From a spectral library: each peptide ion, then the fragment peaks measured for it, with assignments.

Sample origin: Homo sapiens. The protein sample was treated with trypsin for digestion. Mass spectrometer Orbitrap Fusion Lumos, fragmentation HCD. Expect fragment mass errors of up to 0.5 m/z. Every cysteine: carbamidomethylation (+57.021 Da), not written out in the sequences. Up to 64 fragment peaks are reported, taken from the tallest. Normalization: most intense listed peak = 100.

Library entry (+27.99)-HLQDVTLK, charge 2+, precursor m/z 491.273
• 110.11 → 46 immonium H
• 120.10 → 17
• 129.12 → 63 y1-H2O
• 130.09 → 35
• 136.06 → 14
• 147.11 → 59 y1
• 157.08 → 32
• 166.04 → 94 b1
• 167.06 → 9
• 171.13 → 19
• 175.09 → 15
• 185.11 → 18
• 187.17 → 11
• 201.16 → 16
• 251.13 → 29 a2
• 260.20 → 28 y2
• 261.12 → 16
• 277.06 → 10
• 279.17 → 31 b2
• 288.18 → 11 y5^2
• 347.14 → 11
• 361.30 → 30 y3
• 389.19 → 12 b3-H2O
• 391.94 → 19
• 407.15 → 15 b3
• 414.32 → 15
• 424.31 → 11
• 442.33 → 11 y4-H2O
• 460.30 → 26 y4
• 461.21 → 10 y4 M+1
• 468.58 → 9
• 473.42 → 19
• 474.29 → 10
• 477.58 → 71
• 482.49 → 100 parent-H2O^2
• 494.24 → 9
• 522.17 → 31 b4
• 523.10 → 12 b4 M+1
• 537.15 → 10
• 570.26 → 18
• 571.29 → 14
• 575.32 → 20 y5
• 576.31 → 11
• 587.42 → 12
• 593.30 → 10
• 602.31 → 11
• 603.22 → 10
• 607.17 → 14
• 615.48 → 9
• 621.28 → 16 b5
• 645.23 → 14
• 671.58 → 9
• 672.40 → 10
• 685.29 → 16
• 686.30 → 33
• 687.25 → 11
• 703.37 → 49 y6
• 704.37 → 63
• 705.32 → 20
• 722.31 → 12 b6
• 754.32 → 22
• 782.46 → 10
• 816.42 → 29 y7
• 817.46 → 20
Est. probability: 0.90